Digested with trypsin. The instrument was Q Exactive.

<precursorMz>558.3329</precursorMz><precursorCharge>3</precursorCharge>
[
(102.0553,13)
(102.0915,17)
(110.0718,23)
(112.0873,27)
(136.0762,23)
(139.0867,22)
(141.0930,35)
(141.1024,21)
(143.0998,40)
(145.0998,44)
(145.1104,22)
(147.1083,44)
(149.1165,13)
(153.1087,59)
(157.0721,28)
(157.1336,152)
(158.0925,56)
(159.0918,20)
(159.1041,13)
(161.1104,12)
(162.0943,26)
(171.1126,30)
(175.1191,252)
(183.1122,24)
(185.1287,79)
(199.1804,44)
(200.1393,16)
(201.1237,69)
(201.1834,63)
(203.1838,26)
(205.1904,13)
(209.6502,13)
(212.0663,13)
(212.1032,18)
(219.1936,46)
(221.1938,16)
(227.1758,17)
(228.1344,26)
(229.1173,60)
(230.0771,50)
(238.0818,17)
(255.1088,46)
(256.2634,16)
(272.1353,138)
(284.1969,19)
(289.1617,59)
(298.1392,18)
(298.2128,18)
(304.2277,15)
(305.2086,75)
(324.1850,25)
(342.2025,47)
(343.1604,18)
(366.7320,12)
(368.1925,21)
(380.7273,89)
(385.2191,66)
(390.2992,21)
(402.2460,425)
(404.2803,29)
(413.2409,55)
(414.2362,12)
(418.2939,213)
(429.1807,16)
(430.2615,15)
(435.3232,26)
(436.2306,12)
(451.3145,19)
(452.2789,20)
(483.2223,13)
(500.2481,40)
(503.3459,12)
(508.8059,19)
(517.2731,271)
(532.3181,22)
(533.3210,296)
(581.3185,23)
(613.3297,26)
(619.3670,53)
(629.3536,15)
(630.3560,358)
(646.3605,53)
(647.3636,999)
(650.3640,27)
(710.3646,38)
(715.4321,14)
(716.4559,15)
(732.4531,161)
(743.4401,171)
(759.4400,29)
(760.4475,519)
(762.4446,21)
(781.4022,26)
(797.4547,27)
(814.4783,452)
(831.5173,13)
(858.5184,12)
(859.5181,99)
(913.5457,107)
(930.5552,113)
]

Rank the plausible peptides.
[+304.2054]-LDNLVAILDINR
Assignment confidence: 0.99

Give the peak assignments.
immonium R-NH3 at 112.0873; int. AI-CO at 157.1336; y(1)-NH3 at 158.0925; int. VA at 171.1126; y(1) at 175.1191; int. AI at 185.1287; int. IL-CO at 199.1804; int. NL-CO at 200.1393; int. LD-CO at 201.1237; int. IL at 227.1758; int. NL at 228.1344; int. LD at 229.1173; int. DN at 230.0771; y(2)-NH3 at 272.1353; int. LVA at 284.1969; y(2) at 289.1617; int. AIL at 298.2128; int. ILD at 342.2025; int. DNL at 343.1604; y(3)-NH3 at 385.2191; a(1) at 390.2992; y(3) at 402.2460; int. AILD at 413.2409; b(1) at 418.2939; y(4)-NH3 at 500.2481; y(4) at 517.2731; b(2) at 533.3210; y(5)-NH3 at 613.3297; a(3) at 619.3670; b(3)-H2O at 629.3536; y(5) at 630.3560; b(3) at 647.3636; a(4) at 732.4531; y(6) at 743.4401; b(4) at 760.4475; y(7)-NH3 at 797.4547; y(7) at 814.4783; a(5) at 831.5173; b(5) at 859.5181; y(8) at 913.5457; b(6) at 930.5552

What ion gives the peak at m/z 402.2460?
Assignment for m/z 402.2460: y(3), i.e. the last 3 residues (INR), charge 1+.

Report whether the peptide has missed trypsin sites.
Zero missed sites.

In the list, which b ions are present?
b1, b2, b3, b4, b5 and b6.